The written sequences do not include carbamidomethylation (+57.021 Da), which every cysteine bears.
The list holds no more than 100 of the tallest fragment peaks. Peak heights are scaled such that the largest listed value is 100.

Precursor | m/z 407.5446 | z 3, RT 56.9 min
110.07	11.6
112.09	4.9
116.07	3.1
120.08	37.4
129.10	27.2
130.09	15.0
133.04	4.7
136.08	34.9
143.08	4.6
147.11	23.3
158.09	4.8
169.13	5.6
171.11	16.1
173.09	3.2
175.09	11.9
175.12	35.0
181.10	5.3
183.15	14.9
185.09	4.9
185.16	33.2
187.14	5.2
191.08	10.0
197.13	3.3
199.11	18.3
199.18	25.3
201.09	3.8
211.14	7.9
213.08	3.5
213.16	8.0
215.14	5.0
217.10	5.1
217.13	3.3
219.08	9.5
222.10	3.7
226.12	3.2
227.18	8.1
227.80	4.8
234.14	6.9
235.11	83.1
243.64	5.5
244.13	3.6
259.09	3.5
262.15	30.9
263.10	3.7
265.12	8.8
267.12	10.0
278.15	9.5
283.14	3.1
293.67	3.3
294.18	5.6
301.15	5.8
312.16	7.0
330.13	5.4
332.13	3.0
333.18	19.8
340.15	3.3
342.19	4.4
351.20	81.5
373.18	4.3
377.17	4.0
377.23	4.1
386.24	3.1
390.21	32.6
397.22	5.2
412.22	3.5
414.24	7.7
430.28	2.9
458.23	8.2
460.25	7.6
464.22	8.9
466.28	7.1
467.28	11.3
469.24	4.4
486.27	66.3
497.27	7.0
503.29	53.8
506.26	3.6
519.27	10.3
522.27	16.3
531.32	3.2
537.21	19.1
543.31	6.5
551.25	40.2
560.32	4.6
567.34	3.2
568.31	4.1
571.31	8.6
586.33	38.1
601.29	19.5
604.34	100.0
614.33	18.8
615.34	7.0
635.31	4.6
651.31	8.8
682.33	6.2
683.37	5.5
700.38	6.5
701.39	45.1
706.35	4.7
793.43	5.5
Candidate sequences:
  KGDLTAEEVMK, 90%
Formula: C51H89N13O19S | Mass error: +0.1 ppm | From protein: Uncharacterized protein KIAA1143 homolog (Q8K039) | Residues: 64-74 | Precursor neutral mass: 1219.612 Da
Assignments:
147.11	y1
278.15	y2
377.23	y3
506.26	y4
635.31	y5
706.35	y6
301.15	b3
414.24	b4
586.33	b6
129.10	y1-H2O
130.09	y1-NH3
283.14	b3-H2O
199.11	b4-NH3^2
497.27	b5-H2O
568.31	b6-H2O
386.24	a4

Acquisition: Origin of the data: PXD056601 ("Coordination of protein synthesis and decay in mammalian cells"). This one is from Mus musculus. The digestion used trypsin. Fragmentation: HCD; instrument: Orbitrap Exploris 480.